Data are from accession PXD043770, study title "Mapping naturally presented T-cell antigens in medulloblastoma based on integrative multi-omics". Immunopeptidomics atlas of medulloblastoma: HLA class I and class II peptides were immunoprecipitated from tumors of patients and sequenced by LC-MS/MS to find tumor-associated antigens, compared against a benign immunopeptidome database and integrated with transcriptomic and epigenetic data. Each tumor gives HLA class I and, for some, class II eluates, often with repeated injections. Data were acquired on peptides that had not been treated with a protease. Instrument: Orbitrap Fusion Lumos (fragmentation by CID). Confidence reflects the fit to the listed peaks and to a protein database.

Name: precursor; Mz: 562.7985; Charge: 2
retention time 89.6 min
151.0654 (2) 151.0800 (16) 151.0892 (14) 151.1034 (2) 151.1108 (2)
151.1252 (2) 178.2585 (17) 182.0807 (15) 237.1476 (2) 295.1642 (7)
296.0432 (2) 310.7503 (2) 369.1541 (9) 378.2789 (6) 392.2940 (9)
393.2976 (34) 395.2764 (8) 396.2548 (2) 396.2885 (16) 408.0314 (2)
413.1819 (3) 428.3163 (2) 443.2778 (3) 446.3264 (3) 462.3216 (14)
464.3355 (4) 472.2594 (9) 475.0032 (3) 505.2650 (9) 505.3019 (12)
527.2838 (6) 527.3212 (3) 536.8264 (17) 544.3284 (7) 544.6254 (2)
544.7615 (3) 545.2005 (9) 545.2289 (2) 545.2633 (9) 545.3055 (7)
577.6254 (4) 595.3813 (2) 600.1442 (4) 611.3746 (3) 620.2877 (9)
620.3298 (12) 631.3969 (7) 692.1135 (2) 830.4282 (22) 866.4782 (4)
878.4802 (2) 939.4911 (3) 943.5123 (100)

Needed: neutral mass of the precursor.
Applying (m/z − 1.00728) × 2 yields 1123.582 Da.

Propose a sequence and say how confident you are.
YIDIDPLLY
Chance of being right: 95%

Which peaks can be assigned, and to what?
182.0807 [y1 +Y], 295.1642 [y2 +L], 505.3019 [y4 +PL], 620.3298 [y5 +D], 505.2650 [b4], 620.2877 [b5 +D], 830.4282 [b7 +PL], 943.5123 [b8 +L]

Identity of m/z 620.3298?
Ion: y5. m/z: 620.3298. Corresponds to the last 5 residues (DPLLY), charge 1+.

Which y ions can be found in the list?
y1, y2, y4 and y5.

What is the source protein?
C2 domain-containing protein 5 (C2CD5, Q86YS7), residues 90 to 98.